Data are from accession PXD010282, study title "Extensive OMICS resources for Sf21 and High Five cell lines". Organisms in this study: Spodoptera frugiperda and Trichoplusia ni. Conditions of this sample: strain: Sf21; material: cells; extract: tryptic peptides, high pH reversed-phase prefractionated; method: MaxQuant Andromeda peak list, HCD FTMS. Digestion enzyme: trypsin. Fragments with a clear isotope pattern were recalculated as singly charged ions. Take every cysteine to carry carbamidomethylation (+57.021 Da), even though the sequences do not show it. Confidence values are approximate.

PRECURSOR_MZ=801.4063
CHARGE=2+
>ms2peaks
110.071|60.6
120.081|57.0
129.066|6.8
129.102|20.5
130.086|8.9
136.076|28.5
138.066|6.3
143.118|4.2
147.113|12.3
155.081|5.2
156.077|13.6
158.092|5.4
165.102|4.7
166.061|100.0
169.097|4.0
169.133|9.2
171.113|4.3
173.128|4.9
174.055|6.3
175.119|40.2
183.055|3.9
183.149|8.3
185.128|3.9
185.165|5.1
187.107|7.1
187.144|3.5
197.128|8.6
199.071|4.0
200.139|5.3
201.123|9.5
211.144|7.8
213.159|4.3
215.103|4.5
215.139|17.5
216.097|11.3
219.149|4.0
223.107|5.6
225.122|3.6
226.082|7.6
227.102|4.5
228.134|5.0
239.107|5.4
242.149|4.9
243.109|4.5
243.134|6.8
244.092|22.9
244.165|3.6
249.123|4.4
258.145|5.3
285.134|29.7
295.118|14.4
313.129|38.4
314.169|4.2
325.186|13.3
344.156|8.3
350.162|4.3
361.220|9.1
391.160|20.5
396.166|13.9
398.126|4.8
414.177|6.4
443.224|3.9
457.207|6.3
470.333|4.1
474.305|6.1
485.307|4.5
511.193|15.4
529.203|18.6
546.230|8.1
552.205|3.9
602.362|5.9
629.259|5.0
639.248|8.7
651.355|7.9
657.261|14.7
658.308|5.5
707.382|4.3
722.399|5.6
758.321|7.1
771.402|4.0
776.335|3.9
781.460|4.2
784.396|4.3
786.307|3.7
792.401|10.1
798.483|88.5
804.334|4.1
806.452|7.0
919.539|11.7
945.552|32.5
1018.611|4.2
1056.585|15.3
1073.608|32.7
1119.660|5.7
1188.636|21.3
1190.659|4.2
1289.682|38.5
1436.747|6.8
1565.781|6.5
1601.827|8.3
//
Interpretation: (+27.99)-HFTDQFPVQLSVR [0.90]
Molecular formula: C73H108N20O21
Calculated mass: 1600.7998 Da
Precursor error: -1.1 ppm
Measured neutral mass: 1600.798 Da
Residues the ladder does not order: P7-V8, S11-V12
Peak labels: 166.061: b(1), 798.483: y(7), 110.071: imm. H, 120.081: imm. F, 175.119: y(1), 1289.682: y(11), 313.129: b(2), 1073.608: y(9), 945.552: y(8), 285.134: a(2), 244.092: int. DQ, 1188.636: y(10), 391.160: int. DQF, 529.203: b(4), 511.193: b(4)-H2O, 1056.585: y(9)-NH3, 657.261: b(5), 295.118: b(2)-H2O, 396.166: b(3)-H2O, 325.186: int. PVQ, 216.097: int. DQ-CO, 792.401: p-H2O++, 201.123: int. LS, 169.133: int. PV-CO, 361.220: y(3), 639.248: b(5)-H2O, 197.128: int. PV, 187.107: int. SV, 1436.747: y(12), 414.177: b(3), 138.066: a(1), 474.305: y(4), 602.362: y(5), 158.092: y(1)-NH3, 200.139: int. VQ-CO, 228.134: int. VQ, 173.128: int. LS-CO, 242.149: int. QL, 249.123: int. FT, 781.460: y(7)-NH3, 804.334: b(6), 169.097: int. SV-H2O, 776.335: a(6)